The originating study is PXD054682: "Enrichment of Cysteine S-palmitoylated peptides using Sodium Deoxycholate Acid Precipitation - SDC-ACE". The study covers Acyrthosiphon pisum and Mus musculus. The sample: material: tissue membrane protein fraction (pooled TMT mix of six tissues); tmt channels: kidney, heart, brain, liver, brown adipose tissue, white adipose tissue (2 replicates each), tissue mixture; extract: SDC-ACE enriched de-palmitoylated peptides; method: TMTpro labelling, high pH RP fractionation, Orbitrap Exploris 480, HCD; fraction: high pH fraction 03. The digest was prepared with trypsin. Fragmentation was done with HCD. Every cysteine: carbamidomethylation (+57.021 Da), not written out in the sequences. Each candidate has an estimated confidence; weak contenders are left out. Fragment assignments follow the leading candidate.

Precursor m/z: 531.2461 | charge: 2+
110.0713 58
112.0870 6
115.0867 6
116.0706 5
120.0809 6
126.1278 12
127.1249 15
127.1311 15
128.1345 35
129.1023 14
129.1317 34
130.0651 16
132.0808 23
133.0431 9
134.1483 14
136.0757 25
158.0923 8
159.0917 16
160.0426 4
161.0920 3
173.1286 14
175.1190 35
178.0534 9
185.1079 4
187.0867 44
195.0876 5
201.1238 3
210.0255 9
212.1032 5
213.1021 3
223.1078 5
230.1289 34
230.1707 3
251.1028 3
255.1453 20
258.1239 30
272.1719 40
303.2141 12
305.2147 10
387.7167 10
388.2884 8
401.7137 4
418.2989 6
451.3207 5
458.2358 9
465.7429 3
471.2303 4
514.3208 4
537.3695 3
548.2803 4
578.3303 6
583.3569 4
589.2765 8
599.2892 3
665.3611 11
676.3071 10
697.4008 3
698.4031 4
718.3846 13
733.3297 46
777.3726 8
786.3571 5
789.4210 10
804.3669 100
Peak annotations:
175.1190	y(1)
272.1719	y(2)
458.2358	y(4)
589.2765	y(5)
676.3071	y(6)
733.3297	y(7)
804.3669	y(8)
258.1239	b(2)
158.0923	y(1)-NH3
255.1453	y(2)-NH3
786.3571	y(8)-H2O
230.1289	a(2)
112.0870	immonium R-NH3
159.0917	immonium W
Best match: AWAGSMGEPR [very strong]
Formula: C45H68N14O14S
Precursor mass error: +1.5 ppm
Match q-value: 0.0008
From protein: Probable N-acetyltransferase 14 (Nat14, Q8BVG8)
Protein positions: 153-162
Taxon: Mus musculus